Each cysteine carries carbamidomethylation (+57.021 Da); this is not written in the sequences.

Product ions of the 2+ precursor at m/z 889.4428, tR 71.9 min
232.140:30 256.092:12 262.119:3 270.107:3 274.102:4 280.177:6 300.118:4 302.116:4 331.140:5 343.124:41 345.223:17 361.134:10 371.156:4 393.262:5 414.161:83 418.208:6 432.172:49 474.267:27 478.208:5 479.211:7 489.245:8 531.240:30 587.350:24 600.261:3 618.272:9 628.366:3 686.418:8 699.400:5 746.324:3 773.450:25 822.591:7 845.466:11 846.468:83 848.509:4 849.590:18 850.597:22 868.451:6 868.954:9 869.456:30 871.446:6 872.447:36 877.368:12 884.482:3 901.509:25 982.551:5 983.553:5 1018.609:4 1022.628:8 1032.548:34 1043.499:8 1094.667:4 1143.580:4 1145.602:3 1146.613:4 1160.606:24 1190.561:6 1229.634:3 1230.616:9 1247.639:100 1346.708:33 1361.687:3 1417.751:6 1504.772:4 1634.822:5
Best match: [Carbamyl]-TESAVSQMQSVIELGR
Confidence in the match: 0.99
Also possible: n/a
Mods: carbamylation on the N-terminus | Chemical formula: C72H124N22O28S | From protein: Isoleucine--tRNA ligase, cytoplasmic (IARS1, P41252) | Residues the ladder does not order: T1-E2, G15-R16
Assigned peaks: y2 = 232.140 | b2-18 = 256.092 | b2 = 274.102 | b3-18 = 343.124 | y3 = 345.223 | b3 = 361.134 | b4-18 = 414.161 | b4 = 432.172 | y4 = 474.267 | b5 = 531.240 | y5 = 587.350 | b6-18 = 600.261 | b6 = 618.272 | y6 = 686.418 | b7 = 746.324 | y7 = 773.450 | b8 = 877.368 | y8-17 = 884.482 | y8 = 901.509 | y9 = 1032.548 | y10-17 = 1143.580 | y10 = 1160.606 | y11-18 = 1229.634 | y11-17 = 1230.616 | y11 = 1247.639 | y12 = 1346.708 | y13 = 1417.751 | y14 = 1504.772

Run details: Material from Homo sapiens was analysed. The sample: strain: BT-474; material: cultured breast cancer cells; extract: full proteome, hydrophilic strong anion exchange fractionation; fraction: 8. The protease used was trypsin. MS/MS fragmentation: HCD.